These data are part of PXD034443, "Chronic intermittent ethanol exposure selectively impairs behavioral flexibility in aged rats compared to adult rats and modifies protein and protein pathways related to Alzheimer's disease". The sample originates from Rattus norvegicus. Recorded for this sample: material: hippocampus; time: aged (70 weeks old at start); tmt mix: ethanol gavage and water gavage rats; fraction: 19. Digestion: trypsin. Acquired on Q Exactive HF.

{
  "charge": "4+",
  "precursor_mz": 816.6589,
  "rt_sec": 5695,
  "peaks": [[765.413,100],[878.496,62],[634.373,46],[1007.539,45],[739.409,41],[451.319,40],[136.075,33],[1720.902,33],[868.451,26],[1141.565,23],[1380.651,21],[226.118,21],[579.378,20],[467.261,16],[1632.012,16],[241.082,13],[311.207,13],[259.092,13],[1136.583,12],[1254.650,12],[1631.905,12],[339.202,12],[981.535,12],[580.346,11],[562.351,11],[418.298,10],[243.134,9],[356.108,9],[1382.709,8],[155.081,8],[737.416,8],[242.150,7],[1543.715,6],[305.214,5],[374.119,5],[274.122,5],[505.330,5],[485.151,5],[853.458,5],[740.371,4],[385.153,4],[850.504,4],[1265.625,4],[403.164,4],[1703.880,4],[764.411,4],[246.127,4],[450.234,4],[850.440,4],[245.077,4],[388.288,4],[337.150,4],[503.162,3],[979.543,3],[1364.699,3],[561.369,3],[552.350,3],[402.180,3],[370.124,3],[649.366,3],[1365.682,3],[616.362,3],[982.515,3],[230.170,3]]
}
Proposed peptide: [TMTpro]-LSEMLEEEDYPGAIQLC[Carbamidomethyl]LEC[Carbamidomethyl]QK[TMTpro] [0.99]
Formula: C128[13C]14H229N29[15N]4O47S3
Error: +0.2 ppm
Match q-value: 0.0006
Organism: Rattus norvegicus
Residues whose order the peaks leave open: P11-I14
Marked peaks:
b4 765.413
b5 878.496
b3 634.373
b6 1007.539
y3 739.409
y1 451.319
imm(Y) 136.075
y12 1720.902
y4 868.451
y6 1141.565
b9 1380.651
internal PGA 226.118
y2 579.378
internal PGAIQ 467.261
internal EE-H2O 241.082
internal EE 259.092
b7 1136.583
y7 1254.650
internal PGAI 339.202
y5 981.535
internal PGAIQL 580.346
y2-NH3 562.351
b1 418.298
internal LE 243.134
internal EED-H2O 356.108
y8 1382.709
internal PG 155.081
a4 737.416
internal IQ 242.150
b10 1543.715
whole tag 305.214
internal EED 374.119
internal LC[Carbamidomethyl] 274.122
b2 505.330
internal C[Carbamidomethyl]LE-H2O 385.153
a5 850.504
b8 1265.625
internal C[Carbamidomethyl]LE 403.164
y12-NH3 1703.880
internal LC[Carbamidomethyl]-CO 246.127
y4-H2O 850.440
internal ED 245.077
internal EEED 503.162
a6 979.543
y8-H2O 1364.699
y2-H2O 561.369
internal QLC[Carbamidomethyl] 402.180
y8-NH3 1365.682
b3-H2O 616.362